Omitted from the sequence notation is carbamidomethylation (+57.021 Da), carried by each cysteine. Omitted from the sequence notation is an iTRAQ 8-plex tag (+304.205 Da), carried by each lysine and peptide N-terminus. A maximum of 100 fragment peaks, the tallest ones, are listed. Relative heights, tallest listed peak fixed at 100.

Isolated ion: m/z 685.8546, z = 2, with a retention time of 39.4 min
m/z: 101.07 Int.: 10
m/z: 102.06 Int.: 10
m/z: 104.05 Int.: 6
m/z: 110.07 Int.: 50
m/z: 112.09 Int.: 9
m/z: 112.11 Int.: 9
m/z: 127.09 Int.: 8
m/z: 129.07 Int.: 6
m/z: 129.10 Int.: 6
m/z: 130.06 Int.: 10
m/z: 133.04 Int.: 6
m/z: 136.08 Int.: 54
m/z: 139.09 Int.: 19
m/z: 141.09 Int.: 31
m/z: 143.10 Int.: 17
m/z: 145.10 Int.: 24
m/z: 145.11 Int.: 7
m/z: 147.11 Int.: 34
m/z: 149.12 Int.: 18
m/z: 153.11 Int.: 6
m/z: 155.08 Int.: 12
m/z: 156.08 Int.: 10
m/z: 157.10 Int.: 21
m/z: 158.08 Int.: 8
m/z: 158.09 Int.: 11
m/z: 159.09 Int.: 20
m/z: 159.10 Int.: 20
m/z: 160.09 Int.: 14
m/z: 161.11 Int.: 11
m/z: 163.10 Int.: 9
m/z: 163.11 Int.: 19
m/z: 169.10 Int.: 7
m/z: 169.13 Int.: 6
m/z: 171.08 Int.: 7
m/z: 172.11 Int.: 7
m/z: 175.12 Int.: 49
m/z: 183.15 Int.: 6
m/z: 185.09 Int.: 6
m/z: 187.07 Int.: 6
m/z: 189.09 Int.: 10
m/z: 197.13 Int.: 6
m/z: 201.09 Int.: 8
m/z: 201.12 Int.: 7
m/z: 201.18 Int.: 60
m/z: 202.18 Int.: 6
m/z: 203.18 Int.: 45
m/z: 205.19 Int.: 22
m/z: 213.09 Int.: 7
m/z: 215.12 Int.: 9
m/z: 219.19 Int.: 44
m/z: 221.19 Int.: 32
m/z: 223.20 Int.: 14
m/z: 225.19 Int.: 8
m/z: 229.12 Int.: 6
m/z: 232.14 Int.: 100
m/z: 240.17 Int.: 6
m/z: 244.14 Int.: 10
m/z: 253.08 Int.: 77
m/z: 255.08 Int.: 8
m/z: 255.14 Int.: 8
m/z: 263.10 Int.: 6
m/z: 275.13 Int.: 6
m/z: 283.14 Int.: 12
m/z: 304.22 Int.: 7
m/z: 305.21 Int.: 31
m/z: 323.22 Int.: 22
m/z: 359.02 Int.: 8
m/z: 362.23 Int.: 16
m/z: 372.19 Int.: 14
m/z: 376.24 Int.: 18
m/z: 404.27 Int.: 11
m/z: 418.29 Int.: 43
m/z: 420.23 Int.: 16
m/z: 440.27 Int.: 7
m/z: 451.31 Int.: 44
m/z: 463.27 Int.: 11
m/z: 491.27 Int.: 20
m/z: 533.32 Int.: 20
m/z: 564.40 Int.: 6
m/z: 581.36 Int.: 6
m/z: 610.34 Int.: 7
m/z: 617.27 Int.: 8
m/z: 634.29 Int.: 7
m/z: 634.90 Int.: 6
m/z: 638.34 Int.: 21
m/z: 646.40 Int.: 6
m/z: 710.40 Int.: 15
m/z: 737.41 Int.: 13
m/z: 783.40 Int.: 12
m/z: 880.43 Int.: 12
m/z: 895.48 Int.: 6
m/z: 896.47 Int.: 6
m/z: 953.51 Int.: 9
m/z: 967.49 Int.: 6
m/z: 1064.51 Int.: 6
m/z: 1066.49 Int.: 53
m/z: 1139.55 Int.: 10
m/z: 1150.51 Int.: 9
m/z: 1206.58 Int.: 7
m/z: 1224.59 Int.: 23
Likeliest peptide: GEFVWTDGR, 0.99
Calculated monoisotopic mass: 1369.6933 Da
Intensity explained: 20%
Backbone bonds with an ion: 6 of 8
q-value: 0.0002
Protein: CTL5 (A0A5Q0TK86)
Location: 106-114
Measured neutral mass: 1369.695 Da
Specificity: one end was not made by the enzyme
Residues the ladder does not order: W5-D7
Explained peaks:
ion	m/z
imm E	102.06
imm R-17	112.09
y1-17	158.09
imm W	159.09
y1	175.12
y2-17	215.12
y2	232.14
b1	362.23
a2	463.27
b2	491.27
a3	610.34
y5-17	617.27
y5	634.29
b3	638.34
b4	737.41
y7	880.43
b7	1139.55

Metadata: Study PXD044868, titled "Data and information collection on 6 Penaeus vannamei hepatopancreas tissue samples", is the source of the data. Species sampled: Penaeus vannamei. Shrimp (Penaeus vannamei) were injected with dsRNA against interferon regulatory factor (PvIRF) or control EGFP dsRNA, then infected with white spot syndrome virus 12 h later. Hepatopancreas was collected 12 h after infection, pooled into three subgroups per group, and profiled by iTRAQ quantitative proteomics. Sample details: material: hepatopancreas; treatment: white spot syndrome virus infection; time: 12 h post infection. Proteins were cut into peptides with trypsin. Data were collected on Q Exactive HF.